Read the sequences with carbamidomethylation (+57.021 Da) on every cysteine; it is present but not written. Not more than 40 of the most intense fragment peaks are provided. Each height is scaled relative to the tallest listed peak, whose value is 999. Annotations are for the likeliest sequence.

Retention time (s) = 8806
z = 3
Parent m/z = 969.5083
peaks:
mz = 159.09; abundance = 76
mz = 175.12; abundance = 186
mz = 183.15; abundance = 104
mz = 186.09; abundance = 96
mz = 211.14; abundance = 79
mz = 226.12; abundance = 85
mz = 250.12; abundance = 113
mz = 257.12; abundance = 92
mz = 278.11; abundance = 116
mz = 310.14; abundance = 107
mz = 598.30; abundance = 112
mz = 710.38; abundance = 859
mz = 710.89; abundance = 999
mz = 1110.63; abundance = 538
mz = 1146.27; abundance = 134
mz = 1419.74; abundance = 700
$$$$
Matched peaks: y1 +R at 175.12 | y9 at 1110.63 | y12 +PPD at 1419.74 | y12^2 at 710.38 | b2 +NY at 278.11 | a2 at 250.12 | int PL-CO at 183.15 | int GQ at 186.09 | int PL at 211.14 | int AGQ at 257.12 | int PPD at 310.14 | imm W at 159.09 | y12^2 isotope at 710.89
Rank 1: NYVDWPLMAGQVIPPDPLELSPLWR 0.60

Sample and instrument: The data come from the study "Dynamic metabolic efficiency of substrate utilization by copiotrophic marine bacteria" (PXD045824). Organisms in this study: Alteromonas macleodii and Ruegeria pomeroyi DSS-3. Recorded for this sample: strain: DSS-3; material: cells; medium: acetate. The protease here was trypsin. Instrument for these spectra: Orbitrap Fusion.